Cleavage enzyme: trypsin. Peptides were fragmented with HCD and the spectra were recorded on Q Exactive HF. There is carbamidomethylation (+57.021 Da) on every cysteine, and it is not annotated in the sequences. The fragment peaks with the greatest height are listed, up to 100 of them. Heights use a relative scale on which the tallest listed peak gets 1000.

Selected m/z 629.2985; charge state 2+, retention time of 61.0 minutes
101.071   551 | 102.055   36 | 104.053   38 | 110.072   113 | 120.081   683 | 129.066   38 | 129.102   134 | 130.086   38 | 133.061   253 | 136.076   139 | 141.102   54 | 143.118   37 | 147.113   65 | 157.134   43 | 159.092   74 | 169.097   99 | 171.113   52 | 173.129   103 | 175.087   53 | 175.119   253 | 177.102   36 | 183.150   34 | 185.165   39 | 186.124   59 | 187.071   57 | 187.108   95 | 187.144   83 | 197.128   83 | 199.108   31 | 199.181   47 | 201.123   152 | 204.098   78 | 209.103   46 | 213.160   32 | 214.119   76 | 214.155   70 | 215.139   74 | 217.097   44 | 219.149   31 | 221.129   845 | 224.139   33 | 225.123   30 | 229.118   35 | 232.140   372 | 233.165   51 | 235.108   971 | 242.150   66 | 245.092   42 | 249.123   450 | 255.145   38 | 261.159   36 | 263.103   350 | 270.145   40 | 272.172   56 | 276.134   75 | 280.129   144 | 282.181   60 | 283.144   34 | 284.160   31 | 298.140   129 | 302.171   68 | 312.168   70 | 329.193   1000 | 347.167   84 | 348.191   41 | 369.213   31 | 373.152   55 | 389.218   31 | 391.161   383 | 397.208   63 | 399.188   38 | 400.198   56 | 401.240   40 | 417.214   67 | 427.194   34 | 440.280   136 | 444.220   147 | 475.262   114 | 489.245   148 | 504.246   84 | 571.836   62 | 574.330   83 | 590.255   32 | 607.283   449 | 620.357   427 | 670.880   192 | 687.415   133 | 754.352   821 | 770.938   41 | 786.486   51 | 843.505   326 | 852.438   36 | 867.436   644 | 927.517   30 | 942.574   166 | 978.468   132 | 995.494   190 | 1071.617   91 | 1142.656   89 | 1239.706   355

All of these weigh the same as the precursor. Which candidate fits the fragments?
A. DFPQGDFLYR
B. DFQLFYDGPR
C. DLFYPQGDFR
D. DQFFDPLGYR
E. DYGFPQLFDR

B: DFQLFYDGPR.

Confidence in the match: 99%
Fragment ions: imm. Q at 101.071 | imm. F at 120.081 | imm. Y at 136.076 | y1 at 175.119 | int(QL-28) at 214.155 | int(LF-28) at 233.165 | a2 at 235.108 | int(QL) at 242.150 | b2-18 at 245.092 | y2-17 at 255.145 | int(LF) at 261.159 | b2 at 263.103 | y2 at 272.172 | int(FQ) at 276.134 | y3-17 at 312.168 | y3 at 329.193 | b3-18 at 373.152 | int(FQL) at 389.218 | b3 at 391.161 | y4-17 at 427.194 | y4 at 444.220 | y8-18^2+ at 489.245 | b4 at 504.246 | y5-17 at 590.255 | y5 at 607.283 | y6 at 754.352 | y7 at 867.436 | y8-17 at 978.468 | y8 at 995.494
Probably co-isolated: TFVSITPAEVGVLVGKDR [z=3] - b2 at 249.123 | b3 at 348.191 | y4 at 475.262 | y5 at 574.330 | y6 at 687.415 | y7 at 786.486 | y8 at 843.505 | y9 at 942.574 | y10 at 1071.617 | y11 at 1142.656 | y12 at 1239.706